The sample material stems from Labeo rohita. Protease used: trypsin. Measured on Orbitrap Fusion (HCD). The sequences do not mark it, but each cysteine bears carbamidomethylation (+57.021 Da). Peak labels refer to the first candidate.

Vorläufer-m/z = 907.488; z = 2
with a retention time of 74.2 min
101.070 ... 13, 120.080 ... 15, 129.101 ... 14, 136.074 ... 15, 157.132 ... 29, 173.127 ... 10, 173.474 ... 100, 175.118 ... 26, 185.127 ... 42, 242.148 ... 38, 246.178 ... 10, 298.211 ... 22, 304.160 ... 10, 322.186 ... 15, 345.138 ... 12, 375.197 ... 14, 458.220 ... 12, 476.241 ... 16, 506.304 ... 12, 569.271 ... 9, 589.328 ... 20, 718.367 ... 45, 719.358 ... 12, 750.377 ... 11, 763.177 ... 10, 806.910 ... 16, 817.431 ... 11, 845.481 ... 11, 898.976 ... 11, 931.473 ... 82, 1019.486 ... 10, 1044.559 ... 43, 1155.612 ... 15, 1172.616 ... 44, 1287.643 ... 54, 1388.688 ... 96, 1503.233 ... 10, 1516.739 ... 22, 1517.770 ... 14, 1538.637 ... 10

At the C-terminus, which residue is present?
Arginine, written R.

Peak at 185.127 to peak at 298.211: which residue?
The gap is 113.084, which matches leucine or isoleucine (L/I), residue mass 113.084.

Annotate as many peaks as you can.
175.118: y1 +R
304.160: y2 +E
375.197: y3 +A
476.241: y4 +T
589.328: y5 +L
718.367: y6 +E
817.431: y7 +V
931.473: y8 +N
1044.559: y9 +I
1172.616: y10 +Q
1287.643: y11 +D
1388.688: y12 +T
1516.739: y13 +Q
185.127: b2 +AL
298.211: b3 +L
750.377: y13-NH3++
806.910: y14-NH3++
157.132: a2
898.976: parent-NH3++
242.148: internal LQ
345.138: internal QTD
458.220: internal LQTD
101.070: Imm-Q

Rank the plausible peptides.
ALLQTDQINVELTAER, probability 0.99

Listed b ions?
b2 and b3.